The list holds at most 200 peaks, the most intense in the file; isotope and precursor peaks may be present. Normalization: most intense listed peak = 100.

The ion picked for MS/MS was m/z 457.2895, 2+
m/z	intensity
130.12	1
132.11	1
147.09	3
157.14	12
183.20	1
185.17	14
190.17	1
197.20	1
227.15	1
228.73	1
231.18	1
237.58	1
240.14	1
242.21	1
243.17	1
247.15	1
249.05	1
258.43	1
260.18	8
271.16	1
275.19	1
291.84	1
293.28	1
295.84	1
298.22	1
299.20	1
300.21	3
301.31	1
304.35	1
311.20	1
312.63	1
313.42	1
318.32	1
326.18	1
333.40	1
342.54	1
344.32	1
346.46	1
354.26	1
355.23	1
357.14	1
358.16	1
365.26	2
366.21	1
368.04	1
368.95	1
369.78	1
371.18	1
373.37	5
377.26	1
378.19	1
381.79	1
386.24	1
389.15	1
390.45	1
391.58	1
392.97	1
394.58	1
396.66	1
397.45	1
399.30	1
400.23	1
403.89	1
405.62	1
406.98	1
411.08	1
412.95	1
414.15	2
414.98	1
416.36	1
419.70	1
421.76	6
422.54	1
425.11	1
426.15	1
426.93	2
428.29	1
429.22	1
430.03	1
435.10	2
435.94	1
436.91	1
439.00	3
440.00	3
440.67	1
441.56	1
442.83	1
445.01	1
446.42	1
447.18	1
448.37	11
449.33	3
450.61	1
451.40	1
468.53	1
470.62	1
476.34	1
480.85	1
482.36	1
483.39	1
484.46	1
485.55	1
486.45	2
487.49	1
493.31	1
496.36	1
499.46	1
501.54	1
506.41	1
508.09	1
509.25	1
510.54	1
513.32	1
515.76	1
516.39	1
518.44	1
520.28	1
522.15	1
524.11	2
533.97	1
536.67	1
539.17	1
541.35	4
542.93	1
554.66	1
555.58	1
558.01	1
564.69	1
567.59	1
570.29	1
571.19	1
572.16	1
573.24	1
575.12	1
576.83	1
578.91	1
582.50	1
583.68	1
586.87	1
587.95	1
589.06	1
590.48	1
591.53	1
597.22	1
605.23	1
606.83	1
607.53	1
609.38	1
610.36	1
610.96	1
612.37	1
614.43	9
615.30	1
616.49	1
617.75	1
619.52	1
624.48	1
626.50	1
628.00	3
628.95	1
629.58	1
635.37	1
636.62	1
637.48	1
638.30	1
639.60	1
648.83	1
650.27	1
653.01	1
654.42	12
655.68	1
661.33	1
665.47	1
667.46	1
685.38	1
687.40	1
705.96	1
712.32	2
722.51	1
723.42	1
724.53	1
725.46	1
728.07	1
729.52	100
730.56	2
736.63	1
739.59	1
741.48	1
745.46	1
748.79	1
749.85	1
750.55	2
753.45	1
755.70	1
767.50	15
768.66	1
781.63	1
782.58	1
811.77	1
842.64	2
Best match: ALDQLILK - confident
Mods: none; Protein match: Formate-dependent phosphoribosylglycinamide formyltransferase (purT, P39771); Order not fixed by the main ion series: none
Marked peaks: 147.09 y1, 157.14 a2, 185.17 b2, 260.18 y2, 300.21 b3, 373.37 y3, 421.76 y7++, 448.37 precursor-H2O++, 486.45 y4, 487.49 y4 isotope, 541.35 b5, 614.43 y5, 615.30 y5 isotope, 654.42 b6, 729.52 y6, 730.56 y6 isotope, 750.55 b7-NH3, 767.50 b7, 768.66 b7 isotope

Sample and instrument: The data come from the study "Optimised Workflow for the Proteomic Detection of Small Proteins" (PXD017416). Taxonomy: Bacillus subtilis subsp. subtilis str. 168. Experimental condition: strain: 168 trp+; material: cells; extract: Lys-C digest; method: LTQ Orbitrap Elite, CID. Fragmentation | CID. Fragment m/z values are accurate only to about 0.5.